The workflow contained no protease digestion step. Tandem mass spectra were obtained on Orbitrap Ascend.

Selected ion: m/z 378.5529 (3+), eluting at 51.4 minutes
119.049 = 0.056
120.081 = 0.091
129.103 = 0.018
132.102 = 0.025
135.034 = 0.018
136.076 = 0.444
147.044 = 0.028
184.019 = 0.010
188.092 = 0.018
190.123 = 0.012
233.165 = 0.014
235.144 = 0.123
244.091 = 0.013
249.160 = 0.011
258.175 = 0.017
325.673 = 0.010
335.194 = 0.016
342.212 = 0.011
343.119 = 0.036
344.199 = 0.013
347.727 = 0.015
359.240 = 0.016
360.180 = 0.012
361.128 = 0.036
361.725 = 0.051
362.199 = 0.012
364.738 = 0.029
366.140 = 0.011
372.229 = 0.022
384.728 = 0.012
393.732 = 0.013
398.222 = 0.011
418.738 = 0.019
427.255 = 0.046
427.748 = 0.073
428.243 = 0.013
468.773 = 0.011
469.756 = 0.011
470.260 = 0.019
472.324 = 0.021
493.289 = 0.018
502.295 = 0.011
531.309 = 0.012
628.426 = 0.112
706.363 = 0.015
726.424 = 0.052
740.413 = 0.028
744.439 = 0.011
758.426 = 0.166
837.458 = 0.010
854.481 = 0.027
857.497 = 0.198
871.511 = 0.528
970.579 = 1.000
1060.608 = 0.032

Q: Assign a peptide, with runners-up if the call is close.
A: YVQDRIRAL (99%)

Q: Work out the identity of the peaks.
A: 132.102 y(1) | 136.076 immonium Y | 235.144 a(2) | 244.091 QD internal | 342.212 y(3)-NH3 | 359.240 y(3) | 372.229 y(6)²⁺ | 427.255 y(7)-H2O²⁺ | 427.748 y(7)-NH3²⁺ | 472.324 y(4) | 628.426 y(5) | 726.424 y(6)-NH3 | 854.481 y(7)-NH3 | 871.511 y(7) | 970.579 y(8)

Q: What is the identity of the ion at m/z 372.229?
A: Peak m/z 372.229 -> y(6)²⁺: the last 6 residues (DRIRAL), charge 2+.

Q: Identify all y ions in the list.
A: y1, y3, y4, y5, y6, y7 and y8.

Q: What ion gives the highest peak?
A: Identity of m/z 970.579: y(8) - the last 8 residues (VQDRIRAL), charge 1+.

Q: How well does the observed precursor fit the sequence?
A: The theoretical m/z is 378.5524, which gives an error of +1.4 ppm.